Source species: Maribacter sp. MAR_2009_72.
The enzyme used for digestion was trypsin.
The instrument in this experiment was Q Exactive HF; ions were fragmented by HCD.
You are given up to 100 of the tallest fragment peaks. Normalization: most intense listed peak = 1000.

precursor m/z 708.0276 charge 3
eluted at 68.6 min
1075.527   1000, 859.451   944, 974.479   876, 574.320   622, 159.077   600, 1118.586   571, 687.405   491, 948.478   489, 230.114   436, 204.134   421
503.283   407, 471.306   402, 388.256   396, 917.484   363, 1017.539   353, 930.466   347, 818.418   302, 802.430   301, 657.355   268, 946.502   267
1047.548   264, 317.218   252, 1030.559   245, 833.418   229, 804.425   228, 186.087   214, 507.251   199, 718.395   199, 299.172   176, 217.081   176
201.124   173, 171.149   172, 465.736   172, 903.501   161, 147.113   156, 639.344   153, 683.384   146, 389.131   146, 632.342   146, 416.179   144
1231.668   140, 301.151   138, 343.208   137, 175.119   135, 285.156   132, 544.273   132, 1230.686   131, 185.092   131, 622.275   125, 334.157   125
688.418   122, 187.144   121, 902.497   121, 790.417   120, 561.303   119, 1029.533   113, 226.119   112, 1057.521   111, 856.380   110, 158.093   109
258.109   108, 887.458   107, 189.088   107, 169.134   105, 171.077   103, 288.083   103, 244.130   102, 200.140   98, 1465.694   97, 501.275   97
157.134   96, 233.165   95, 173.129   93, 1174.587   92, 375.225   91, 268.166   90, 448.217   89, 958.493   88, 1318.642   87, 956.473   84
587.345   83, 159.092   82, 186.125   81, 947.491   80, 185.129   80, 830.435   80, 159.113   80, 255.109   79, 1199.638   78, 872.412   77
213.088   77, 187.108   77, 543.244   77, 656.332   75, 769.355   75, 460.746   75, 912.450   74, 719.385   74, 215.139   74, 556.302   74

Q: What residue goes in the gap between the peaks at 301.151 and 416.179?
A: The difference is 115.028, which corresponds to aspartate (D), residue mass 115.027.

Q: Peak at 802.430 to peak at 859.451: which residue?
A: It works out to 57.021, which fits glycine (G) (residue mass 57.021).

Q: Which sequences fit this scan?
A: TGAADKLFGSVTN[Deamidated]GDLADALGK
Assignment confidence: very strong

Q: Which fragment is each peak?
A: 1075.527 (y11), 859.451 (y9), 974.479 (y10), 574.320 (y6), 159.077 (b2), 687.405 (y7), 948.478 (b10), 230.114 (b3), 204.134 (y2), 503.283 (y5), 388.256 (y4), 930.466 (b10-18), 802.430 (y8), 657.355 (b7), 1047.548 (b11), 317.218 (y3), 804.425 (b8), 217.081 (internal TN[Deamidated]), 201.124 (internal VT), 465.736 (b10-18^2), 147.113 (y1), 639.344 (b7-18), 389.131 (internal TN[Deamidated]GD), 416.179 (b5), 301.151 (b4), 544.273 (b6), 1029.533 (b11-18), 1057.521 (y11-18), 258.109 (internal AAD), 189.088 (internal TN[Deamidated]-28), 288.083 (internal N[Deamidated]GD), 244.130 (internal DK), 157.134 (internal LA-28), 173.129 (internal VT-28), 1174.587 (y12), 1318.642 (y14), 956.473 (y10-18), 186.125 (y2-18), 185.129 (internal LA), 159.113 (y3^2), 187.108 (y2-17)

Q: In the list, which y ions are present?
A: y1, y2, y3, y4, y5, y6, y7, y8, y9, y10, y11, y12 and y14.

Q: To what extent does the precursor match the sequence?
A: The calculated m/z is 708.0269, so the error is +0.9 ppm.